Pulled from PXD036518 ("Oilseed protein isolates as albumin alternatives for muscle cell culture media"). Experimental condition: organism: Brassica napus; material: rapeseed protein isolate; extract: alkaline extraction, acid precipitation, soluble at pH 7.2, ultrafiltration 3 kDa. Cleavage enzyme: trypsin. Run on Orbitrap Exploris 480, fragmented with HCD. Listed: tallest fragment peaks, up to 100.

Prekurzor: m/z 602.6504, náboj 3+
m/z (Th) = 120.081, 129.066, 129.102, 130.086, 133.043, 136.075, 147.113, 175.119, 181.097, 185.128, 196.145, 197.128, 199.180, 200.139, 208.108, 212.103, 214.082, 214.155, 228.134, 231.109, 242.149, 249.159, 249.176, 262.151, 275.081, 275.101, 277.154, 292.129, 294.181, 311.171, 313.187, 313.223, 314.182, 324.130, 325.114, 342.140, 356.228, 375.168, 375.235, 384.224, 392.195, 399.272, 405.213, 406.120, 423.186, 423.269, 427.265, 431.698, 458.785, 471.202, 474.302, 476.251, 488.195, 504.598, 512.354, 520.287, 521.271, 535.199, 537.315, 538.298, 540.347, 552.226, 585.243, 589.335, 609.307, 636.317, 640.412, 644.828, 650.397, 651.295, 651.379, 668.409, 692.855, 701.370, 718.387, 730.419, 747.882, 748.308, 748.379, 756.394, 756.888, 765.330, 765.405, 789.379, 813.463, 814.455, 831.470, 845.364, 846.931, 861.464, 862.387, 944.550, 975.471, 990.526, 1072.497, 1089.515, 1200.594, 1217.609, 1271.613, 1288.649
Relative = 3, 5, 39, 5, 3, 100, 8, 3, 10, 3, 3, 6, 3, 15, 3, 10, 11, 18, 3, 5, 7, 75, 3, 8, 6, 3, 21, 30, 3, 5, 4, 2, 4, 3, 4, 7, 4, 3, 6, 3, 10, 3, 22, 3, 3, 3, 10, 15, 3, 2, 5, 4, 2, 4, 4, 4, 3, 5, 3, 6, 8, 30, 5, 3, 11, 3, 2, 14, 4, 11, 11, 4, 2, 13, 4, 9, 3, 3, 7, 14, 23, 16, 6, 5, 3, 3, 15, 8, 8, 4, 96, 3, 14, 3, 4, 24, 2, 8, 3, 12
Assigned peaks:
- 129.102: y1-H2O
- 130.086: y1-NH3
- 133.043: immonium C(cam)
- 136.075: immonium Y
- 147.113: y1
- 185.128: IA internal
- 200.139: AK internal
- 212.103: PN internal
- 214.155: QI-CO internal
- 228.134: NL internal
- 242.149: QI internal
- 249.159: a2
- 275.081: C(cam)N internal
- 277.154: b2
- 292.129: YQ internal
- 311.171: PNV internal
- 313.187: QIA internal
- 313.223: IAK internal
- 314.182: AKN internal
- 356.228: KNL internal
- 375.168: y3-NH3
- 392.195: y3
- 405.213: b3
- 406.120: C(cam)NM internal
- 423.186: y7-NH3(2+)
- 427.265: IAKN internal
- 431.698: y7(2+)
- 471.202: PNVC(cam) internal
- 476.251: YQIA internal
- 488.195: NVC(cam)N internal
- 535.199: y4-NH3
- 552.226: y4
- 585.243: PNVC(cam)N internal
- 589.335: b5
- 609.307: y10(2+)
- 636.317: y11-NH3(2+)
- 644.828: y11(2+)
- 651.295: y5
- 692.855: y12-NH3(2+)
- 701.370: y12(2+)
- 748.308: y6-NH3
- 756.888: y13-NH3(2+)
- 765.330: y6
- 765.405: y13(2+)
- 813.463: b7-H2O
- 831.470: b7
- 845.364: y7-NH3
- 846.931: y14(2+)
- 862.387: y7
- 944.550: b8
- 975.471: y8
- 1072.497: y9-NH3
- 1089.515: y9
- 1200.594: y10-NH3
- 1217.609: y10
- 1271.613: y11-NH3
- 1288.649: y11
Best hit: IYQIAKNLPNVC(cam)NMK, 99%
Monoisotopic mass: 1804.9328 Da | Error: -1.9 ppm | Backbone bonds with an ion: 13 of 14 | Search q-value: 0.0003 | Measured neutral mass: 1804.929 Da | Order not shown by the fragments: N13-M14